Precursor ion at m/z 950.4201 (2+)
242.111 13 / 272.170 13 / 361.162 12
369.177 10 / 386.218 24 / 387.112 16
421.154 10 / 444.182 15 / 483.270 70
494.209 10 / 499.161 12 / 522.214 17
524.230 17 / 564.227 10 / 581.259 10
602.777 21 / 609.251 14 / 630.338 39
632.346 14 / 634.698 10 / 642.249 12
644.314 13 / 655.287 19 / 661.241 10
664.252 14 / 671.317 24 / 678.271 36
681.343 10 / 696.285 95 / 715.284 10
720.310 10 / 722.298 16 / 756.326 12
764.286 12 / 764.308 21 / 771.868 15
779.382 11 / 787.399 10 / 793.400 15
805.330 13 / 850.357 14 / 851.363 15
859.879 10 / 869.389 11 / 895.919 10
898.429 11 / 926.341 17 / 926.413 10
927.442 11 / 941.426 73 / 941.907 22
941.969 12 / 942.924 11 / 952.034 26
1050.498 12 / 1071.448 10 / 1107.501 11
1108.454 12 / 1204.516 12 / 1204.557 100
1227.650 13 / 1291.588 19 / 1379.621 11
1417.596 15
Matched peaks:
* 272.170 = y2
* 386.218 = y3
* 483.270 = y4
* 630.338 = y5
* 793.400 = y6
* 1050.498 = y8
* 1107.501 = y9
* 1204.557 = y10
* 602.777 = y10 2+
* 1291.588 = y11
* 522.214 = b4
* 609.251 = b5
* 696.285 = b6
* 850.357 = b8
* 1417.596 = b12
* 859.879 = y15-H2O 2+
* 678.271 = b6-H2O
* 581.259 = a5
* 941.426 = p-H2O 2+
* 941.907 = p-NH3 2+
* 421.154 = internal PC[+57.0215]Y
* 722.298 = internal PGPC[+57.0215]YF
* 851.363 = b8 isotope
What it could be: {"YKDDSSPGPC[+57.0215]YFPNPR": 0.99}
Formula: C84H118N22O27S
Theoretical neutral mass: 1898.8257 Da
Protein match: Uncharacterized protein (EDS130_LOCUS11438, A0A814C172)
Position in protein: 61-76
Observed mass: 1898.826 Da

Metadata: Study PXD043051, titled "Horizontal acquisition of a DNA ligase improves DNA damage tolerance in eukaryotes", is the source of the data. Sample origin: Adineta vaga. Proteolysis was carried out with trypsin. Instrument = timsTOF Pro.